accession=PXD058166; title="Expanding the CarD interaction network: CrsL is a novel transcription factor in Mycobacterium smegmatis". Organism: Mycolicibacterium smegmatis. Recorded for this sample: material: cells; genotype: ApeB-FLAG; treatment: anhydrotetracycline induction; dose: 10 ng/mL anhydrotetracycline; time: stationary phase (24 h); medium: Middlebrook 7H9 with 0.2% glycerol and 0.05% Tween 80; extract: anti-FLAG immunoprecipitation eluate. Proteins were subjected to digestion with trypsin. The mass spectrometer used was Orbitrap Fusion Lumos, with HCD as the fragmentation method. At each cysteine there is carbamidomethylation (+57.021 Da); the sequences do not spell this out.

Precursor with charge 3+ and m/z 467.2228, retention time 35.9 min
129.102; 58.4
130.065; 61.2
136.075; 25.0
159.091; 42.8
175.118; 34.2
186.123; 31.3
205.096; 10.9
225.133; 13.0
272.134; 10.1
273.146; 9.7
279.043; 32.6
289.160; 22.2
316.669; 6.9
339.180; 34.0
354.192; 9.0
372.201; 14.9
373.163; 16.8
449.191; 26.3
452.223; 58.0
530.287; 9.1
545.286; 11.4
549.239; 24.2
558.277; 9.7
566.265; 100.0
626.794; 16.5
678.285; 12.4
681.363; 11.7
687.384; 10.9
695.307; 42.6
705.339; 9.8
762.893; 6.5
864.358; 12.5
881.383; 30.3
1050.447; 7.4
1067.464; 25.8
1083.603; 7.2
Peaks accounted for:
175.118: y1
289.160: y2
452.223: y3
566.265: y4
695.307: y5
881.383: y6
1067.464: y7
626.794: y9²⁺
205.096: b2
272.134: y2-NH3
549.239: y4-NH3
678.285: y5-NH3
864.358: y6-NH3
1050.447: y7-NH3
186.123: internal GK
372.201: internal GKW
373.163: internal WW
558.277: internal GKWW
136.075: imm. Y
159.091: imm. W
Rank 1: FGKWWENYNR
Confidence in the match: 99%
Close rivals: n/a
Mods: none | Intensity explained: 63% | Cleavages seen: 9 of 9 | Protein match: Propane 2-monooxygenase, hydroxylase component large subunit (mimA, A0QTU8) | Residues: 372-381 | Species: Mycolicibacterium smegmatis | Order not shown by the fragments: none